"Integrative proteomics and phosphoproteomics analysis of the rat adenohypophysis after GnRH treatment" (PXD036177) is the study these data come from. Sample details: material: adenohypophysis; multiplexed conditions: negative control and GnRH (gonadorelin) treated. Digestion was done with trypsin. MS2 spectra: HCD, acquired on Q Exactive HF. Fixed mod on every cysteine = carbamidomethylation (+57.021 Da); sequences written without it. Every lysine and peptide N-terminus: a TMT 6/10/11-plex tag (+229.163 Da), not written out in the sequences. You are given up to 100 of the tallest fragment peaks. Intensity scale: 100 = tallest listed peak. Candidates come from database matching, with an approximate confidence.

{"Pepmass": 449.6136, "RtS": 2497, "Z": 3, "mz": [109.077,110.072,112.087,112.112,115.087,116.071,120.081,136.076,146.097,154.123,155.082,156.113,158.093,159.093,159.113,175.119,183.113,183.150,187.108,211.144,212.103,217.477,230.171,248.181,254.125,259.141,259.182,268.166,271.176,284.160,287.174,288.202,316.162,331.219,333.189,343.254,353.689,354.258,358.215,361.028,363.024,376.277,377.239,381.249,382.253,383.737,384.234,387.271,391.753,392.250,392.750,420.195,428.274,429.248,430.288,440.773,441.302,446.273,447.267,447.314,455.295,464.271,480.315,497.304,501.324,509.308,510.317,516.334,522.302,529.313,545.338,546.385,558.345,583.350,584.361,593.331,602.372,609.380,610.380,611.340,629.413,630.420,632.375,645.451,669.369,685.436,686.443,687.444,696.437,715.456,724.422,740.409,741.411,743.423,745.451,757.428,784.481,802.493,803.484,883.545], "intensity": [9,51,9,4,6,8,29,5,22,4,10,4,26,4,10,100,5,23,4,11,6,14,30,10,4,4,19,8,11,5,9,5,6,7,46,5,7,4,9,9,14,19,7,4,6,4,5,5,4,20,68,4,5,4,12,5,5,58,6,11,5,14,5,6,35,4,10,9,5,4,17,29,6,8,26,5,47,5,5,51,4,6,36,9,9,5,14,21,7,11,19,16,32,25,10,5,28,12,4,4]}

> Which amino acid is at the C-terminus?
R, that is, arginine.

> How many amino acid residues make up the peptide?
11 residues.

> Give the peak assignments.
y1 at 175.119, y3 at 333.189, y4 at 446.273, y5 at 545.338, y6 at 632.375, b1 at 331.219, b2 at 430.288, b3 at 501.324, b4 at 602.372, b5 at 715.456, b6 at 802.493, y1-NH3 at 158.093, y2-NH3 at 259.141, y3-NH3 at 316.162, y4-NH3 at 429.248, b4-H2O at 584.361, b6-H2O at 784.481, b7-H2O at 883.545, immonium R-NH3 at 112.087, whole tag at 230.171

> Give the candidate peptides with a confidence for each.
TVATLSVLGTR [0.99]

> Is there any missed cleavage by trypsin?
Count: 0.